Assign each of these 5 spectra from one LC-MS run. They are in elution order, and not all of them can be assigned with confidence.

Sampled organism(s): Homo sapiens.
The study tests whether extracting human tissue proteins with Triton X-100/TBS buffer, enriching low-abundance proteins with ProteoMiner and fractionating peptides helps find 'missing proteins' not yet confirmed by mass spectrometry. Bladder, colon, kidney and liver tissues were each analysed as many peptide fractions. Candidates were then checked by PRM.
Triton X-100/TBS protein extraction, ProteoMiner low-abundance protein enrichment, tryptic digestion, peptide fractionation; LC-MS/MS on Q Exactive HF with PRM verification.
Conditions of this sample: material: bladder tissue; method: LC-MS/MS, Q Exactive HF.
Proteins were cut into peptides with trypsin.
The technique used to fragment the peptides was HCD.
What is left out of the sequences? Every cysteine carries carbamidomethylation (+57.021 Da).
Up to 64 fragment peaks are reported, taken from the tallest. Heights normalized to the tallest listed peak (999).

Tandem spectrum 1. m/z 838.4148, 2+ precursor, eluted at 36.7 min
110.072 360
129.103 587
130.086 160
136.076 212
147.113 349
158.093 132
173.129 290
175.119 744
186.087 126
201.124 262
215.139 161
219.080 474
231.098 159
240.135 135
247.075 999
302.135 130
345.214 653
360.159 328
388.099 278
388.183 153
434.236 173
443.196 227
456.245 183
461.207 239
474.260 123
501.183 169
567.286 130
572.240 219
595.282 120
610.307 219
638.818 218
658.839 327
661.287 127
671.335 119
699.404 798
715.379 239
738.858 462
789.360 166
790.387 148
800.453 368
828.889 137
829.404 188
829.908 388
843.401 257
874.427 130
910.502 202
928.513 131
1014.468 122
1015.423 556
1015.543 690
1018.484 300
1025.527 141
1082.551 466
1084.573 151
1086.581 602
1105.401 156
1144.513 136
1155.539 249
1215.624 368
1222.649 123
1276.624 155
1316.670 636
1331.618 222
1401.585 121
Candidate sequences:
1. DMITEASQTPKEPTK [0.99]
Marked peaks:
147.113: y1
345.214: y3
474.260: y4
699.404: y6
800.453: y7
928.513: y8
1015.543: y9
1086.581: y10
1215.624: y11
1316.670: y12
658.839: y12 2+
715.379: y13 2+
247.075: b2
360.159: b3
461.207: b4
661.287: b6
1331.618: b12
129.103: y1-H2O
130.086: y1-NH3
456.245: y4-H2O
910.502: y8-H2O
443.196: b4-H2O
572.240: b5-H2O
219.080: a2
829.404: p-H2O 2+
829.908: p-NH3 2+
215.139: internal IT
231.098: internal TE
302.135: internal TEA
388.183: internal ASQT

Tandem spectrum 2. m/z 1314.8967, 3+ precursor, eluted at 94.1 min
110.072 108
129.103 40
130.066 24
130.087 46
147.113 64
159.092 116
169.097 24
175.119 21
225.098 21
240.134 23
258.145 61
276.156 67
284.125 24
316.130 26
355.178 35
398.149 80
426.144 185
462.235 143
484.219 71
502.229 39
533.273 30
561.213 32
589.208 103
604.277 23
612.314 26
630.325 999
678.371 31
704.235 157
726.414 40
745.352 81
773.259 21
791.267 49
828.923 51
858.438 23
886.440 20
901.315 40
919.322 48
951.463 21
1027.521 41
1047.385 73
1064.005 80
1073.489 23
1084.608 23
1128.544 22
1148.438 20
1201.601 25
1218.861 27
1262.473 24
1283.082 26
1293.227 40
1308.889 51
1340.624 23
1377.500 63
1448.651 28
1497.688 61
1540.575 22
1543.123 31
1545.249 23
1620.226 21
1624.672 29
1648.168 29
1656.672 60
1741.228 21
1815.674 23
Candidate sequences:
1. (carb)-MDHYDSQQTNDYM(ox)QPEEDWDRDLLLDPAWEK [0.80]
2. (carb)-M(ox)DHYDSQQTNDYMQPEEDWDRDLLLDPAWEK [0.10]
Marked peaks for the first candidate:
147.113: y1
276.156: y2
462.235: y3
533.273: y4
630.325: y5
745.352: y6
858.438: y7
1084.608: y9
678.371: y11 2+
828.923: y13 2+
886.440: y14 2+
1064.005: y17 2+
1283.082: y20 2+
1543.123: b24 2+
1741.228: b28 2+
129.103: y1-H2O
130.087: y1-NH3
258.145: y2-H2O
612.314: y5-H2O
1648.168: b26-H2O 2+
1308.889: p-H2O 3+
169.097: internal PA
284.125: internal DPA
316.130: internal WE
355.178: internal PAW
484.219: internal PAWE
110.072: H immonium
159.092: W immonium

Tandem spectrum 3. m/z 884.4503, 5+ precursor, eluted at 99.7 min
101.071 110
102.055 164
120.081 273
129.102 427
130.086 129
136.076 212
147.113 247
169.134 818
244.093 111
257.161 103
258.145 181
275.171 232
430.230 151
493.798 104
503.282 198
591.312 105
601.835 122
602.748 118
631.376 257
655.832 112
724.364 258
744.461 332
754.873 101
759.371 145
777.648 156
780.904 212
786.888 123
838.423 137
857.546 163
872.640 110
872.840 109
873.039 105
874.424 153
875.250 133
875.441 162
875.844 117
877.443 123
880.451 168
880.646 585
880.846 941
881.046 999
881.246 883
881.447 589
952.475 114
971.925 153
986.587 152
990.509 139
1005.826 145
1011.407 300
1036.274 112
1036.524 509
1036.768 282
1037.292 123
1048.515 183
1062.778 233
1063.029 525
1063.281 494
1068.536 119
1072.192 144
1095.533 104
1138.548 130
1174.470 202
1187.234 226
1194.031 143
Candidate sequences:
1. (ac)-KGEKEQQEAIEHIDEVQNEIDRLNEQASEEILKVEQK [0.90]
Marked peaks:
147.113: y1
275.171: y2
503.282: y4
631.376: y5
744.461: y6
857.546: y7
986.587: y8
493.798: y8 2+
601.835: y10 2+
990.509: y25 3+
129.102: y1-H2O
130.086: y1-NH3
257.161: y2-H2O
258.145: y2-NH3
724.364: b6-H2O
880.846: p-H2O 5+
881.046: p-NH3 5+
101.071: Q immonium
102.055: E immonium
881.246: p-NH3 5+ 13C
881.447: p-NH3 5+ 13C2

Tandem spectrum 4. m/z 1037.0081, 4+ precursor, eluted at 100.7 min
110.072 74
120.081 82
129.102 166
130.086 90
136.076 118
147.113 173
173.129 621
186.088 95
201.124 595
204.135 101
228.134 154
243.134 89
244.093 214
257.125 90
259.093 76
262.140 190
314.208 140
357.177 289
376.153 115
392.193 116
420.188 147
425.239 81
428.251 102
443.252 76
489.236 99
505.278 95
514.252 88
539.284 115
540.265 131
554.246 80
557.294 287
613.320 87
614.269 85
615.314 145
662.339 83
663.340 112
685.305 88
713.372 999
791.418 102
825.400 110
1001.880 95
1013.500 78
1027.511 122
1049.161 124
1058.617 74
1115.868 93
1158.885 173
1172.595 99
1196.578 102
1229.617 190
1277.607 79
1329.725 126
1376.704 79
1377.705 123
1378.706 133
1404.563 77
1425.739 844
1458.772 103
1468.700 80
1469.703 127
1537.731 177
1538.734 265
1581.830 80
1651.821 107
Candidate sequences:
1. SLLNEIESIYDERQEQATEENAGVPVGPHLSLAYEDK at M+1 [0.90]
Marked peaks:
147.113: y1
262.140: y2
554.246: y4
825.400: y7
1172.595: y10
1229.617: y11
615.314: y11 2+
1425.739: y13
713.372: y13 2+
1581.830: y15
791.418: y15 2+
1049.161: y28 3+
1115.868: y30 3+
1158.885: y31 3+
1196.578: y32 3+
201.124: b2
314.208: b3
428.251: b4
557.294: b5
129.102: y1-H2O
130.086: y1-NH3
539.284: b5-H2O
540.265: b5-NH3
173.129: a2
186.088: internal NA
228.134: internal LN
243.134: internal EI
244.093: internal NE
259.093: internal EE
357.177: internal LNE
443.252: internal IESI
110.072: H immonium
136.076: Y immonium

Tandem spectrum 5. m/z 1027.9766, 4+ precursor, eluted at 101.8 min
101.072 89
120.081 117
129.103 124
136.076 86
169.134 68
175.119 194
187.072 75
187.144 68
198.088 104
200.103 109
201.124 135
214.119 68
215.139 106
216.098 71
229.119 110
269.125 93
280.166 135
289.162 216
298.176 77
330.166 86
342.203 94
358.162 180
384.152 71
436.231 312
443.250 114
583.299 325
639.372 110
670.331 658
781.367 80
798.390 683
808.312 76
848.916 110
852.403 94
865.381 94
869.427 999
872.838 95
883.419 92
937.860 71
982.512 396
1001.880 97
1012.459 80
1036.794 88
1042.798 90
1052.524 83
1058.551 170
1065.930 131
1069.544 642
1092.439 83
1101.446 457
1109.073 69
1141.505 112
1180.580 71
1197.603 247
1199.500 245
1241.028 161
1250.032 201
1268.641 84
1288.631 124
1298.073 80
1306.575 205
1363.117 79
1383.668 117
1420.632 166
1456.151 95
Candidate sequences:
1. LPREEEEEEEDDDEEEKAPVTLLDAQSLAQSFFNR at M+1 [0.90]
Marked peaks:
175.119: y1
289.162: y2
436.231: y3
583.299: y4
670.331: y5
798.390: y6
869.427: y7
982.512: y8
1069.544: y9
1197.603: y10
1268.641: y11
1383.668: y12
883.419: b7
1012.459: b8
1141.505: b9
808.312: b13 2+
872.838: b14 2+
1001.880: b16 2+
1065.930: b17 2+
1101.446: b18 2+
1199.500: b20 2+
1250.032: b21 2+
1306.575: b22 2+
1363.117: b23 2+
1420.632: b24 2+
1456.151: b25 2+
1042.798: b27 3+
781.367: y6-NH3
852.403: y7-NH3
1052.524: y9-NH3
1180.580: y10-NH3
1092.439: b18-H2O 2+
1241.028: b21-H2O 2+
1298.073: b22-NH3 2+
187.072: internal DA
187.144: internal TL-CO
198.088: internal QS-H2O
200.103: internal AQ
201.124: internal VT
215.139: internal TL
216.098: internal QS
229.119: internal LD
280.166: internal PVT-H2O
298.176: internal PVT
342.203: internal LLD
443.250: internal TLLD
639.372: internal PVTLLD
101.072: Q immonium
120.081: F immonium